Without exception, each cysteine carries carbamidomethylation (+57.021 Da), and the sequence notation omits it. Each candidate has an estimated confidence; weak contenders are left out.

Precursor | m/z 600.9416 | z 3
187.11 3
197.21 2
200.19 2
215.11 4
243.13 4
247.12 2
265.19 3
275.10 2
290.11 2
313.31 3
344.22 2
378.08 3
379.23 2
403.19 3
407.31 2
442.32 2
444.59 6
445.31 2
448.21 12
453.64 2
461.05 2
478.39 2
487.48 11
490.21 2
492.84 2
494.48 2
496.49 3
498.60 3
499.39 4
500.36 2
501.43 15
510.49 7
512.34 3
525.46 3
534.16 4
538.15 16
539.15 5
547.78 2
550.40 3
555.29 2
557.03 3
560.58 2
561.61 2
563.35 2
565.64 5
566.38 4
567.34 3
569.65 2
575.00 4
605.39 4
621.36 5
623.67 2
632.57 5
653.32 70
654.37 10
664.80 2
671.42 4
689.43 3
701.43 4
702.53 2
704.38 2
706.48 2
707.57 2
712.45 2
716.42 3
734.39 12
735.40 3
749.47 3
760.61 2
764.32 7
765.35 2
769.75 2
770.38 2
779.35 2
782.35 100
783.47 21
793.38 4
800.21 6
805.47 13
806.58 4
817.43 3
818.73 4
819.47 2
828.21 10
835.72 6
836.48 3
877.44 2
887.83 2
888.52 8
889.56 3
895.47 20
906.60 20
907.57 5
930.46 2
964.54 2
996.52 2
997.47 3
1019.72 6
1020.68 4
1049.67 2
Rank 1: LAKEYEATLEDCCAK
Conf.: very high
Mods: only the fixed ones; Theoretical neutral mass: 1799.8070 Da; Bond coverage: 10 of 14; Observed mass: 1799.803 Da; Order not fixed by the main ion series: L1-K3, C12-A14
Ions assigned:
538.15	y4
653.32	y5
782.35	y6
895.47	y7
448.21	y7++
996.52	y8
313.31	b3
442.32	b4
605.39	b5
734.39	b6
805.47	b7
906.60	b8
828.21	b14++
764.32	y6-H2O
716.42	b6-H2O
888.52	b8-H2O
501.43	b9-H2O++
539.15	y4 isotope
654.37	y5 isotope
735.40	b6 isotope
765.35	y6-H2O isotope
783.47	y6 isotope
806.58	b7 isotope
889.56	b8-H2O isotope
907.57	b8 isotope

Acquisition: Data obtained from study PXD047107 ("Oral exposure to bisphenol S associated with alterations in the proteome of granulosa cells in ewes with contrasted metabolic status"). The sample was sourced from Ovis aries. Digestion of the proteins employed trypsin. Which instrument? LTQ Orbitrap Velos. Fragment m/z values are accurate only to about 0.5.